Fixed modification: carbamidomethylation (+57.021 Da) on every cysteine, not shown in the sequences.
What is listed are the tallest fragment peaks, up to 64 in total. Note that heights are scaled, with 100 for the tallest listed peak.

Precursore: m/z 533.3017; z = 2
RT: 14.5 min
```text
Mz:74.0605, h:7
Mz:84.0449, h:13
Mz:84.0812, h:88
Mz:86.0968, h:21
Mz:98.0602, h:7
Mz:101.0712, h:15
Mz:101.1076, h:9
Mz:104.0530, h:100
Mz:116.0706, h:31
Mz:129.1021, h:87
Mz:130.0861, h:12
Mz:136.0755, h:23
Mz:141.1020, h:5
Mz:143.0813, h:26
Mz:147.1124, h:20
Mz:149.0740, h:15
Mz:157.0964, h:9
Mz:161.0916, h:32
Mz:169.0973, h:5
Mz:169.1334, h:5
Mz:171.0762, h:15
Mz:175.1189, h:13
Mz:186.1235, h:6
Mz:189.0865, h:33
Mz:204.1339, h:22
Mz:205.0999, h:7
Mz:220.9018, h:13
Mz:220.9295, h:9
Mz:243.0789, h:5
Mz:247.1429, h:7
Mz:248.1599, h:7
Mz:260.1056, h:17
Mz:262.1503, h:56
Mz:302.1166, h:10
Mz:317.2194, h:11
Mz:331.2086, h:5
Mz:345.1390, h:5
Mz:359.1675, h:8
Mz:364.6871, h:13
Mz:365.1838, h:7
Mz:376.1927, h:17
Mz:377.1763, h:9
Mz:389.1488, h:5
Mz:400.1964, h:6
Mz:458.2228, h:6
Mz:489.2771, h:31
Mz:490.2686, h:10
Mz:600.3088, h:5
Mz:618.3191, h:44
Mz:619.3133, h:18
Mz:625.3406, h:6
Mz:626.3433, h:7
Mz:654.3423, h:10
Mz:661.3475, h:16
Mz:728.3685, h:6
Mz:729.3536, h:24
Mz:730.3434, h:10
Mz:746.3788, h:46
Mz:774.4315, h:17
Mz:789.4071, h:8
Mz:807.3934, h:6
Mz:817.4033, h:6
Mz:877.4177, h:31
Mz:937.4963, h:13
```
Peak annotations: {"y1 +K": 147.11, "y2 +G": 204.13, "y3 +L": 317.22, "y7": 661.35, "y8 +I": 774.43, "y9 +Y": 937.50, "y1-18": 129.10, "y1-17": 130.09, "y2-18": 186.12, "a1": 101.11, "imm. E-18": 84.04, "imm. K-17": 84.08, "imm. L/I": 86.10, "imm. Y": 136.08}
Sequence: KYIESGALGK
Estimated confidence: high, 90%
Elemental formula: C48H80N12O15
Backbone bonds with an ion: 6 of 9
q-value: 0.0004
Taxon: Plasmodium falciparum
Observed mass: 1064.589 Da
Order taken from the database: E4-A7

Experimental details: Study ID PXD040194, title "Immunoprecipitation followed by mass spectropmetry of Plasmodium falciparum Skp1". Sample from Plasmodium falciparum 3D7. The proteins underwent trypsin digestion. Instrument = Q Exactive HF; fragmentation = HCD.